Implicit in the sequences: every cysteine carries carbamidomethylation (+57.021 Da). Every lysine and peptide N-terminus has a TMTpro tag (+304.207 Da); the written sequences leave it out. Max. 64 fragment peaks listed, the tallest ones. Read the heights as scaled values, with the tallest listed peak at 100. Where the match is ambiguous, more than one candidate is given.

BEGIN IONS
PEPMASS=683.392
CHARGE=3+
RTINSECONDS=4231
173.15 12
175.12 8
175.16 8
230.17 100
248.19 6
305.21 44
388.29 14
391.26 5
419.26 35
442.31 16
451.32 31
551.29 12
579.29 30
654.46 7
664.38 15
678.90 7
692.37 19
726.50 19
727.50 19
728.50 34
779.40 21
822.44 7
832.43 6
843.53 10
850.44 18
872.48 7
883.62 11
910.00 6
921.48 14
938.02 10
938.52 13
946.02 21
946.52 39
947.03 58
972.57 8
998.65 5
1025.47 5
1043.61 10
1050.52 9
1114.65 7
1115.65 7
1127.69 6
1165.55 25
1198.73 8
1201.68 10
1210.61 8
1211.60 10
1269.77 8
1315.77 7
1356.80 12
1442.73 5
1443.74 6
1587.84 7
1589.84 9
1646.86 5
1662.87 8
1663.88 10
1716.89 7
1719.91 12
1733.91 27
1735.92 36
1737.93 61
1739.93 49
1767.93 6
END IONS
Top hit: NCLSAAEDKK (0.99)
PTMs: only the fixed ones; Formula: C69[13C]21H153N17[15N]6O27S; Intensity explained: 34%; Bonds covered: 9 of 9; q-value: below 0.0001; Protein: Core histone macro-H2A.2 (MACROH2A2, Q9P0M6); Position in protein: 296-305; Residues whose order the peaks leave open: none
Ion assignments: cleaved tag (305.21), a1 (391.26), b1 (419.26), y2(2+) (442.31), y1 (451.32), a2 (551.29), b2 (579.29), a3 (664.38), y7(2+) (678.90), b3 (692.37), b4 (779.40), a5 (822.44), b5-18 (832.43), b5 (850.44), y2 (883.62), b6 (921.48), y3 (998.65), b7 (1050.52), y4 (1127.69), b8 (1165.55), y5 (1198.73), y6 (1269.77), y7 (1356.80)

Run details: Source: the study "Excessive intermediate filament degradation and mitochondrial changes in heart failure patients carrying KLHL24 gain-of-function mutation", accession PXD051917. Species: Homo sapiens. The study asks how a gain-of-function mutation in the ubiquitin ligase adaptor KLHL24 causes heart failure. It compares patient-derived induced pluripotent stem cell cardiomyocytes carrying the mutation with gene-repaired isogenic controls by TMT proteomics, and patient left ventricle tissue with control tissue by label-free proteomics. Protease for the digest: trypsin. Recorded with HCD fragmentation (instrument: Orbitrap Exploris 480).